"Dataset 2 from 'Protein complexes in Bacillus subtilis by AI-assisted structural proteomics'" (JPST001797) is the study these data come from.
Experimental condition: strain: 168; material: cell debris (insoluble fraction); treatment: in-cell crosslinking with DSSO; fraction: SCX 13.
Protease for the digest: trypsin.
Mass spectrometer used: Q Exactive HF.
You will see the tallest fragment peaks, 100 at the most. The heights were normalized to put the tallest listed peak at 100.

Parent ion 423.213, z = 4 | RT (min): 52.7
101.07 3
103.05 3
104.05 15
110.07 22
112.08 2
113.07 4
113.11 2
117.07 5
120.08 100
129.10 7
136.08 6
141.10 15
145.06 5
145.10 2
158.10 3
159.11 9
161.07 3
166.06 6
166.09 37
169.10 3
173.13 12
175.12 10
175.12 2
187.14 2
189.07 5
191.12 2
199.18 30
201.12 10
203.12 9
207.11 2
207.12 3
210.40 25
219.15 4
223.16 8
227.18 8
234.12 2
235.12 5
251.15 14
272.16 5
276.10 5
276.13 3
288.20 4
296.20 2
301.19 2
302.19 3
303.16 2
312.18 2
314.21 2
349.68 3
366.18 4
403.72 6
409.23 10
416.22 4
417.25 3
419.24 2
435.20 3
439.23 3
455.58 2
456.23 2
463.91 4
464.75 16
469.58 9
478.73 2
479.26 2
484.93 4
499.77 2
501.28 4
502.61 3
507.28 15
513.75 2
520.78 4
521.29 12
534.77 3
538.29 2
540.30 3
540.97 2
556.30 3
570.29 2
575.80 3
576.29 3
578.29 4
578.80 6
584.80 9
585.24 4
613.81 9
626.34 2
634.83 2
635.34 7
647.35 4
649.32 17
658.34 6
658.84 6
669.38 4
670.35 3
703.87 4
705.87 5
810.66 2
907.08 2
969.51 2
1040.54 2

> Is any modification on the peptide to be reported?
None.

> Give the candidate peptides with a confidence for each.
SGMVFQAYHLFPHR
ID confidence: 0.99

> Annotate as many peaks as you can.
101.07 (imm Q); 104.05 (imm M); 110.07 (imm H); 117.07 (a2); 120.08 (imm F); 136.08 (imm Y); 145.06 (b2); 175.12 (y1); 276.10 (b3); 312.18 (y2); 403.72 (y6^2+); 409.23 (y3); 439.23 (y10^3+); 520.78 (y8^2+); 538.29 (y4-H2O); 556.30 (y4); 576.29 (y9-NH3^2+); 584.80 (y9^2+); 658.34 (y10^2+); 658.84 (y10^2+ isotope); 669.38 (y5); 969.51 (y7); 1040.54 (y8)

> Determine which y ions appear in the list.
y1, y2, y3, y4, y5, y6, y7, y8, y9 and y10.

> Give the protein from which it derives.
L-cystine import ATP-binding protein TcyC (tcyC, P39456), residues 83 to 96.

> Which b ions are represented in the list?
b2 and b3.